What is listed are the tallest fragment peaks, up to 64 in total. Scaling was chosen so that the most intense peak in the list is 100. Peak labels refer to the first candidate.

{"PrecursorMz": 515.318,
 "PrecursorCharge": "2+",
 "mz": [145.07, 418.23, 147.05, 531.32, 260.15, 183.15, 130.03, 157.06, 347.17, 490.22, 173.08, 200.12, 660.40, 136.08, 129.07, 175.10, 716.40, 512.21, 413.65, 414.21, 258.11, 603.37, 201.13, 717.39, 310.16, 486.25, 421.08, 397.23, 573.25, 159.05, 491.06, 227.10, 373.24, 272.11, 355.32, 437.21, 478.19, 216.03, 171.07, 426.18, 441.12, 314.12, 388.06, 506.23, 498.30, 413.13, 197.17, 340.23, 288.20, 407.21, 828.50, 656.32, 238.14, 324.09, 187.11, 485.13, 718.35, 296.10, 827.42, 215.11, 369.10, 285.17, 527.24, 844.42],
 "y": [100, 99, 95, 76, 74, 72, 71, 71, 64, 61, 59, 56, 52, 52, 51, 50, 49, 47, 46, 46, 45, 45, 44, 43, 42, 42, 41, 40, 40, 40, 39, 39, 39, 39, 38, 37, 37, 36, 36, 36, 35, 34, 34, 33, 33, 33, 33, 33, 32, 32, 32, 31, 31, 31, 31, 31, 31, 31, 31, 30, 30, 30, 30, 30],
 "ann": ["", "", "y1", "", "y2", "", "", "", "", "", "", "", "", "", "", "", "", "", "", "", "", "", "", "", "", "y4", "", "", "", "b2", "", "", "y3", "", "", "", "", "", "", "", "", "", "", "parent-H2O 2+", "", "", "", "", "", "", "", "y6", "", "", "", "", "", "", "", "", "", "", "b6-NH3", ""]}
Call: TGNTGILILK (fairly high)
Mods: none
Share of listed intensity explained: 13%
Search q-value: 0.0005
From protein: Beta-lactamase (Tery_1472, Q115R2)
Location: 90-99
Organism: Trichodesmium erythraeum
Observed mass: 1028.621 Da
Order not fixed by the main ion series: T1-G2, N3-T4, G5-I6

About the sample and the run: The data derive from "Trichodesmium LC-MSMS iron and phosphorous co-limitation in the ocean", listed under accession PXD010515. Taxonomy: Trichodesmium erythraeum IMS101. Proteins were cut into peptides with trypsin. The mass spectrometer used for acquisition was Orbitrap Fusion. Fragments were measured at unit resolution, so match them within 0.5 m/z.